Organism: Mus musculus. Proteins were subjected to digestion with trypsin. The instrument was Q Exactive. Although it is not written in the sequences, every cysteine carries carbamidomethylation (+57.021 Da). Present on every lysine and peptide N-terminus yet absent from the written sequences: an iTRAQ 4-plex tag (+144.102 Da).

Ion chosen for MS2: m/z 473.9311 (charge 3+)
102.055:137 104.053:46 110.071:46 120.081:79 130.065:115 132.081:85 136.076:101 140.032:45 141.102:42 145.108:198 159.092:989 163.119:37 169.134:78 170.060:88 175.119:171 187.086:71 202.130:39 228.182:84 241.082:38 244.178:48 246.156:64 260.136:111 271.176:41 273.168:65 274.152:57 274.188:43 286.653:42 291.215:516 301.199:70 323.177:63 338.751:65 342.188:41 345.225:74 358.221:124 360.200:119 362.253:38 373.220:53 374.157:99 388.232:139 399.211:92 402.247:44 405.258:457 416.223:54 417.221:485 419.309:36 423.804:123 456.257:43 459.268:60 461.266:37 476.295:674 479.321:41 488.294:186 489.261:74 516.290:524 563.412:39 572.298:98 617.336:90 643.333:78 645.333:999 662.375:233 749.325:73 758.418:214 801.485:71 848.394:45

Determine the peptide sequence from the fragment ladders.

For precursor m/z 473.9311 and charge 3+: neutral mass 1418.771 Da.

Starting from water plus a proton (19.018), the y series reads from the C-terminus:
y1 291.215: +272.197 = K(+144.10)
y2 405.258: +114.043 = N
y3 476.295: +71.037 = A
y4 662.375: +186.080 = W
MH+ minus the last y ion: 757.40 = a gap, left open

For the b series, read from the N-terminus and start from a proton (1.007):
b1 202.130: +201.123 = G with the terminal +144.10
b2 273.168: +71.038 = A
b3 360.200: +87.032 = S
b4 417.221: +57.021 = G
b5 516.290: +99.069 = V
b6 645.333: +129.043 = E
b7 758.418: +113.085 = L/I

The peptide assignment is GASGVELWANK, for which the calculated mass is 1418.776 Da. The masses do not tell L from I, so that choice is not read from the ladders.

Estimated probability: 0.99
Interpreted peaks: 102.055 [imm(E)] | 145.108 [cleaved tag] | 159.092 [imm(W)] | 202.130 [b1] | 273.168 [b2] | 274.188 [y1-NH3] | 291.215 [y1] | 323.177 [y4-NH3++] | 342.188 [b3-H2O] | 360.200 [b3] | 388.232 [y5++] | 399.211 [b4-H2O] | 405.258 [y2] | 417.221 [b4] | 459.268 [y3-NH3] | 476.295 [y3] | 488.294 [a5] | 516.290 [b5] | 617.336 [a6] | 645.333 [b6] | 662.375 [y4] | 758.418 [b7]